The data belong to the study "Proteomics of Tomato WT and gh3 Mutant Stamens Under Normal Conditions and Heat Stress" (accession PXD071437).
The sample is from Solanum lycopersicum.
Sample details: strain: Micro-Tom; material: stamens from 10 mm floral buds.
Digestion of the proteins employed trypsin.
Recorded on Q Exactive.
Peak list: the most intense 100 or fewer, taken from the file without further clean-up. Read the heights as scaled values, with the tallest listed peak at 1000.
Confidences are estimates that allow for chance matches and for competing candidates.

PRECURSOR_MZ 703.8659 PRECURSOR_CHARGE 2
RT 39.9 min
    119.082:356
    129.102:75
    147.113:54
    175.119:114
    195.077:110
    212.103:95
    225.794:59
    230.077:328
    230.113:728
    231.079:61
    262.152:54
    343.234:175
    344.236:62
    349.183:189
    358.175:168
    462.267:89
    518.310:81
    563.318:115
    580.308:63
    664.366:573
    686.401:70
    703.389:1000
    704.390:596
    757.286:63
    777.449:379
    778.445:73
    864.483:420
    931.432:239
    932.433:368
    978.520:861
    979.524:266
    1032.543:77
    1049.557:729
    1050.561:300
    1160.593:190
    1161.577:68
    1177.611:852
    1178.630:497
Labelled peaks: 978.520 is y9 | 1177.611 is y11 | 1049.557 is y10 | 230.113 is b2 | 664.366 is y6 | 864.483 is y8 | 777.449 is y7 | 1050.561 is y10 13C | 979.524 is y9 13C | 1160.593 is y11-17 | 349.183 is y3 | 358.175 is b3 | 563.318 is y5 | 175.119 is y1 | 212.103 is b2-18 | 462.267 is y4 | 1032.543 is y10-17 | 580.308 is y11-18^2 | 262.152 is y2
Top candidate: TQQANSITTLSSR
ID confidence: secure
Molecular formula: C56H99N19O23; Theoretical neutral mass: 1405.7161 Da; Intensity explained: 59%; Bond coverage: 11 of 12; Neutral mass: 1405.717 Da; Stretches of unproven order: T1-Q2